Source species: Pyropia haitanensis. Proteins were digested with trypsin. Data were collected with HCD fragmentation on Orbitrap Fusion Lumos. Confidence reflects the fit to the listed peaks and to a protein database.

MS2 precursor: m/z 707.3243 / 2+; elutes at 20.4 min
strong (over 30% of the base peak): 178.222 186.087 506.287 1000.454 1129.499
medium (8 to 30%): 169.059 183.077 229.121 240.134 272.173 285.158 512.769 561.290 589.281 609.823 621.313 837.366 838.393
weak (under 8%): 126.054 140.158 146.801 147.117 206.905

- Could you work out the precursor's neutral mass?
  Take the m/z, subtract 1.00728, multiply what remains by 2, and you get 1412.634 Da.

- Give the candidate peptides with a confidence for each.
  ANVEYTDDPHPR (confident, 99%)

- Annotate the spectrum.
  186.087 is b2, 229.121 is int(VE), 272.173 is y2, 285.158 is b3, 506.287 is y4, 621.313 is y5, 1000.454 is y8, 1129.499 is y9

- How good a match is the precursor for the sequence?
  The calculated m/z is 707.3233, so the error is +1.4 ppm.

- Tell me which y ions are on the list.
  y2, y4, y5, y8 and y9.

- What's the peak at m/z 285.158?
  The identity of the m/z 285.158 peak is b3: the first 3 residues (ANV), charge 1+.

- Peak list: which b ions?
  b2 and b3.